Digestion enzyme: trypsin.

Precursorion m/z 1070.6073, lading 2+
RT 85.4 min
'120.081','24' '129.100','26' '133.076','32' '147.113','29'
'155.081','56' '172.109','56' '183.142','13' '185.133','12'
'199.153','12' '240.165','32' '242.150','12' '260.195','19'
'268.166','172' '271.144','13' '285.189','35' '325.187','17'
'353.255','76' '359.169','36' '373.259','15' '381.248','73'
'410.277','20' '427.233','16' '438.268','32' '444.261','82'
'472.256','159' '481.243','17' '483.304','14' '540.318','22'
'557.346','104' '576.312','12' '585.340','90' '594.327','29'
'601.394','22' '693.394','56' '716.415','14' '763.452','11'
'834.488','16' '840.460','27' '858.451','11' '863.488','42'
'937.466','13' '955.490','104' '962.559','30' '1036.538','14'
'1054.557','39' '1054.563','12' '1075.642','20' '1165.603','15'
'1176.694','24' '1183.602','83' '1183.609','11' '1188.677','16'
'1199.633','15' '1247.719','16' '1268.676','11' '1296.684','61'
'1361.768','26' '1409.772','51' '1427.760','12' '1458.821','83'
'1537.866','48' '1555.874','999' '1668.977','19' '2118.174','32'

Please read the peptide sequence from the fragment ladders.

The precursor at m/z 1070.6073 with charge 2+ has a neutral mass of 2139.200 Da.

Here is the y series, read from the C-terminus and starting from water plus a proton (19.018):
y1 147.113: +128.095 = K
y2 260.195: +113.082 = L/I
y ion 601.394: +341.199 = a gap that this step does not resolve
y ion 716.415: +115.021 = D
y ion 863.488: +147.073 = F
y ion 962.559: +99.071 = V
y ion 1075.642: +113.083 = L/I
y ion 1176.694: +101.052 = T
y ion 1247.719: +71.025 = A
y ion 1361.768: +114.049 = N
y ion 1458.821: +97.053 = P
y ion 1555.874: +97.053 = P
y ion 1668.977: +113.103 = L/I
From the final y ion to the full peptide (MH+): 471.23 = a gap that this step does not resolve

With a proton (1.007) as the starting point, the b ladder from the N-terminus reads:
b ion 359.169: +358.162 = a gap that this step does not resolve
b ion 472.256: +113.087 = L/I
b ion 585.340: +113.084 = L/I

So far the sequence reads [gap 358.162]LLPPNATLVFD[gap 341.199]LK, with masses in place of the unread parts. Read L as L or I.

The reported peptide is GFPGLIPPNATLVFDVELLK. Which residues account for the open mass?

GFPG weighs 358.164, for the gap of 358.162.
VEL weighs 341.195, for the gap of 341.199.
The peptide's calculated mass is 2139.198 Da.

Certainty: near certain, 99%
Marked peaks: 1555.874 is y14, 268.166 is int. PGL, 472.256 is b5, 557.346 is a6, 585.340 is b6, 1458.821 is y13, 444.261 is a5, 381.248 is int. PGLI, 155.081 is int. PG, 1537.866 is y14-H2O, 863.488 is y7, 359.169 is b4, 962.559 is y8, 594.327 is int. PPNATL, 147.113 is y1, 1361.768 is y12, 1176.694 is y10, 120.081 is imm(F), 601.394 is y5, 1075.642 is y9, 260.195 is y2, 1668.977 is y15, 481.243 is int. PPNAT, 1247.719 is y11, 716.415 is y6